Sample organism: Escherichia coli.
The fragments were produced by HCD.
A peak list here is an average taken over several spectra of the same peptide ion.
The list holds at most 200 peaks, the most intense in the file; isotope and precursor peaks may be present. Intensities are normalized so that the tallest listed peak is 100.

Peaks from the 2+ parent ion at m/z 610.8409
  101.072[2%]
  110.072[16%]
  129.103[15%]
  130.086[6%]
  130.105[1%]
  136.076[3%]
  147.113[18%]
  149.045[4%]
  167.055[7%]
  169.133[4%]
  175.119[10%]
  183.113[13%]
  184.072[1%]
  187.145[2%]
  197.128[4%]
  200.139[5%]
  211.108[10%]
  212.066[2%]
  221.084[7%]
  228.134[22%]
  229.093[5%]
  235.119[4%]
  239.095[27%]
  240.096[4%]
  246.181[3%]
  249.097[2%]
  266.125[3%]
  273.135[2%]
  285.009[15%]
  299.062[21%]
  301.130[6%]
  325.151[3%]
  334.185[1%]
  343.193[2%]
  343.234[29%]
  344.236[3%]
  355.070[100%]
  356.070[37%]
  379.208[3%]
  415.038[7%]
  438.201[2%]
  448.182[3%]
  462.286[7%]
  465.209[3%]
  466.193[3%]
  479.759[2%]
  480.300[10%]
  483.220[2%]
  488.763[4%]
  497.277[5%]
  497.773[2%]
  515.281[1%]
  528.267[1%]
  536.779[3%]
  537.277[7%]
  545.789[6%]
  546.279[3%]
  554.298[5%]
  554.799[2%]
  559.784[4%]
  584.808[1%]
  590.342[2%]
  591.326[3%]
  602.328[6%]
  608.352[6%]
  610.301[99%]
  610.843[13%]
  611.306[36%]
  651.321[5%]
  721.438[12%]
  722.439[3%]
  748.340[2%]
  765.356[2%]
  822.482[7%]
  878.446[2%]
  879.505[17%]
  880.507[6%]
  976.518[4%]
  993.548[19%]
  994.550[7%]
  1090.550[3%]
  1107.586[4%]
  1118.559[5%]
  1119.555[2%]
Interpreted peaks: y1 +K 147.113, y2 +V 246.181, y3 +P 343.234, y5 +QH 608.352, y6 +L 721.438, y7 +T 822.482, y8 +G 879.505, y9 +N 993.548, y9^2 497.277, y10 +N 1107.586, y10^2 554.298, b2 +LN 228.134, b8 878.446, y1-18 129.103, y1-17 130.086, y4-18 462.286, y5-17 591.326, y9-17 976.518, y9-17^2 488.763, y10-17^2 545.789, b2-17 211.108, b3-17 325.151, b5-17 483.220, a2 200.139, prec-17^2 602.328, prec^2 610.843, internal PV-28 169.133, internal PV 197.128, internal NN 229.093, internal HP 235.119, internal QH 266.125, internal HPV 334.185, internal TLQ 343.193, internal LQH 379.208, immonium Q 101.072, immonium H 110.072, y1-18 M+1 130.105, y3 M+1 344.236, y9^2 M+1 497.773, y10^2 M+1 554.799, y6 M+1 722.439, y8 M+1 880.507, y9 M+1 994.550
Leading candidate: LNNGTLQHPVK, probability 0.99
PTMs: none
Intensity explained: 39%
Backbone bonds with an ion: 9 of 10